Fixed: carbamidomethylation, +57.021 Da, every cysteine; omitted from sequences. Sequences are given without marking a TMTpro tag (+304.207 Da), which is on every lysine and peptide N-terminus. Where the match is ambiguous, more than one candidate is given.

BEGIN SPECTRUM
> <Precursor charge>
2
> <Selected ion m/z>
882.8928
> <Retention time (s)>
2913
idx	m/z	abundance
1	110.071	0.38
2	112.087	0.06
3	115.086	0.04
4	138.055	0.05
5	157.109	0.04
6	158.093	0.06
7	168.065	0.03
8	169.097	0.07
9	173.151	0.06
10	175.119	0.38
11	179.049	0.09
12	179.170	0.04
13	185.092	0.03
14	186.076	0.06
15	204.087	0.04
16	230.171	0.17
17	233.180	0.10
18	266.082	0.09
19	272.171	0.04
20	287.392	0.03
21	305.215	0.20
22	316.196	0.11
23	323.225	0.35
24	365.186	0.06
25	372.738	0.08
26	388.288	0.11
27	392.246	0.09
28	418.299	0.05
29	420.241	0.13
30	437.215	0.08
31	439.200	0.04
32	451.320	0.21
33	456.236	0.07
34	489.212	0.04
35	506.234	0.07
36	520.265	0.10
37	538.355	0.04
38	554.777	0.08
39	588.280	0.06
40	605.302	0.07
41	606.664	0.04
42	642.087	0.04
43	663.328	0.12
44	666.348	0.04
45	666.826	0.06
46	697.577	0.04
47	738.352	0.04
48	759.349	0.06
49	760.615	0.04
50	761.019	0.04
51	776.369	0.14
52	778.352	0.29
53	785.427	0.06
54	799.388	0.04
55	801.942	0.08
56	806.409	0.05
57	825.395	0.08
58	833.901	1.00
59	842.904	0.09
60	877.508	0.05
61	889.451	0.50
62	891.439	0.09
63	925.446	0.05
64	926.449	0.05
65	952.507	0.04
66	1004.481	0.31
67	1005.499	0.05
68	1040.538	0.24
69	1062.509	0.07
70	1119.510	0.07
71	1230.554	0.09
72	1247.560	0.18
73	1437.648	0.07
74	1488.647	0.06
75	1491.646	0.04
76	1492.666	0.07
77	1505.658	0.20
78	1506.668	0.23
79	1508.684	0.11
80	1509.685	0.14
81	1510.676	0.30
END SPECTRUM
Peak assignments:
mz,ion
833.90,parent-H3PO4++
889.45,y8-H3PO4+
175.12,y1+
1004.48,y9-H3PO4+
778.35,b4+
305.22,whole tag
1247.56,y11-H3PO4+
776.37,y7-H3PO4+
420.24,b1+
663.33,b3+
891.44,b5+
392.25,a1+
437.22,y3+
506.23,y4-H3PO4+
605.30,y5-H3PO4+
1119.51,y10-H3PO4+
1062.51,b7+
158.09,y1-NH3+
112.09,Imm-R-NH3
157.11,y1-H2O+
Peptide call: DQDDIGNVS(+79.97)FDR
Estimated confidence: firm, 99%
Precursor error: +1.3 ppm
Explained intensity: 43%
Bonds covered: 7 of 11
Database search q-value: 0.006
Protein match: Serine/threonine-protein phosphatase 6 regulatory subunit 3 (PPP6R3, Q5H9R7)
Taxon: Homo sapiens

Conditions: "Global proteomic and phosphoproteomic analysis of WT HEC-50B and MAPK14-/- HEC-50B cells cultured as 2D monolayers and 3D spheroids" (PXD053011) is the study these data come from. In terms of species, the sample is from Homo sapiens. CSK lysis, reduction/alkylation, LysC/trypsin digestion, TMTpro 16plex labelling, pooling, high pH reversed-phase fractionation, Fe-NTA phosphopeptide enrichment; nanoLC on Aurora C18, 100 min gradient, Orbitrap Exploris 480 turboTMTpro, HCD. Sample conditions: strain: HEC-50B; material: cells; time: 12 days culture; extract: phosphopeptides (Fe-NTA enrichment); mixed conditions: wild type and MAPK14 knockout, 2D monolayer and 3D spheroid; fraction: 2. Peptides were generated by digestion with trypsin. Instrument: Orbitrap Exploris 480; fragmentation: HCD.